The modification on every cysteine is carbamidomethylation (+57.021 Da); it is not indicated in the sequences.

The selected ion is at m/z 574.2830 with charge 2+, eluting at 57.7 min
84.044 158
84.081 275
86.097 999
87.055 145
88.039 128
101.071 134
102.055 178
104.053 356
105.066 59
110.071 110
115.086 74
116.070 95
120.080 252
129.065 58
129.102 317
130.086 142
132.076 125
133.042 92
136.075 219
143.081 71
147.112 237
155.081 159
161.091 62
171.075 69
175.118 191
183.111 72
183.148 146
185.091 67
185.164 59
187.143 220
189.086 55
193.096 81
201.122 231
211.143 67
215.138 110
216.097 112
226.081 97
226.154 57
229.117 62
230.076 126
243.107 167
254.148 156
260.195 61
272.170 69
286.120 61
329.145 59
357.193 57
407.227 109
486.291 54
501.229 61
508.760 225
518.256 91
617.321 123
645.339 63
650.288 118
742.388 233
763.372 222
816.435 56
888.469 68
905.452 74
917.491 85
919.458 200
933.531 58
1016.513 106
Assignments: {"y1+": 175.118, "y5+": 650.288, "y6+": 763.372, "y8+": 919.458, "y9+": 1016.513, "y9++": 508.760, "b3+": 286.120, "PGV internal": 254.148, "imm(E-H2O)": 84.044, "imm(L/I)": 86.097, "imm(E)": 102.055, "imm(M)": 104.053, "imm(C(cam))": 133.042}
Suggested sequence: MPGVIECSVR, 99%
Formula: C47H82N14O15S2 | Theoretical neutral mass: 1146.5526 Da | Error: -1.0 ppm | Matched intensity: 35% | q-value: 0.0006 | From protein: ubiquitinyl hydrolase 1 (USP9X, A0A671XWB2) | Position in protein: 2003-2012 | Organism: Sparus aurata | Order not shown by the fragments: E6-V9

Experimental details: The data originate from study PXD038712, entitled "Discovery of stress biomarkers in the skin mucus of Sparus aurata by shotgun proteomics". The specimen is from Sparus aurata. The sample: material: skin mucus; treatment: repeated net-handling. Enzymatic digestion was performed using trypsin. The mass spectrometer used for acquisition was Q Exactive.